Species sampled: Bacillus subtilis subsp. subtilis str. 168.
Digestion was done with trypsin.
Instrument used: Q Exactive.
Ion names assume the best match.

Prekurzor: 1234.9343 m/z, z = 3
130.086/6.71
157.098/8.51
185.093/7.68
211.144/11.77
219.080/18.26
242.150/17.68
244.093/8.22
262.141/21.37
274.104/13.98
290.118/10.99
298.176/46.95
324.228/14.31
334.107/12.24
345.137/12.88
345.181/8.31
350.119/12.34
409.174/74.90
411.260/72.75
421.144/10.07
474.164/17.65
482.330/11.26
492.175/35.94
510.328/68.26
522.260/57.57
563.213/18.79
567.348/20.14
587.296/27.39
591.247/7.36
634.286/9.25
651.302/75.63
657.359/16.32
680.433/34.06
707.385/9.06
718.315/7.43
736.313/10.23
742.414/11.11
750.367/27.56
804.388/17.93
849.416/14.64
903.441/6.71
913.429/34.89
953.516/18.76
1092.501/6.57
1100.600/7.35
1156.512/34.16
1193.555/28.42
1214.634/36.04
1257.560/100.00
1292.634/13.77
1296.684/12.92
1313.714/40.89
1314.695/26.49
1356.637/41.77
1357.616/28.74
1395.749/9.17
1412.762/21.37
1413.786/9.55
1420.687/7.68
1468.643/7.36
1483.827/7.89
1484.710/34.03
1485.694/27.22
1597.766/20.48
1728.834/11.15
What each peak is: 130.086 = y(1)-NH3+; 157.098 = a(2)+; 185.093 = b(2)+; 211.144 = PL internal; 219.080 = AM[Oxidation] internal; 242.150 = LQ internal; 244.093 = NE internal; 262.141 = y(2)+; 274.104 = GDT internal; 290.118 = AM[Oxidation]A internal; 298.176 = b(3)+; 324.228 = PLL internal; 334.107 = DAM[Oxidation] internal; 345.137 = TNE internal; 350.119 = M[Oxidation]AM internal; 409.174 = y(3)+; 411.260 = b(4)+; 482.330 = a(5)+; 510.328 = b(5)+; 522.260 = y(4)+; 567.348 = b(6)+; 634.286 = y(5)-NH3+; 651.302 = y(5)+; 680.433 = b(7)+; 750.367 = y(6)+; 913.429 = y(7)+; 953.516 = b(10)+; 1100.600 = b(11)+; 1156.512 = y(9)+; 1214.634 = b(12)+; 1257.560 = y(10)+; 1292.634 = y(11)-CH4SO+; 1296.684 = b(13)-NH3+; 1313.714 = b(13)+; 1356.637 = y(11)+; 1395.749 = b(14)-NH3+; 1412.762 = b(14)+; 1420.687 = y(12)-CH4SO+; 1483.827 = b(15)+; 1484.710 = y(12)+; 1597.766 = y(13)+; 1728.834 = y(14)+
Candidate: SPLLVGLGDTFNVVASDAM[Oxidation]AMLQVTNEYVELM[Oxidation]DK
Confidence: 60%
Alternative assignments: SPLLVGLGDTFNVVASDAMAM[Oxidation]LQVTNEYVELM[Oxidation]DK, probability 35%
Positional isomers that this scan does not fully resolve.
From protein: Glutamine--fructose-6-phosphate aminotransferase [isomerizing] (glmS, P0CI73) | Location: 176-209 | Measured neutral mass: 3701.781 Da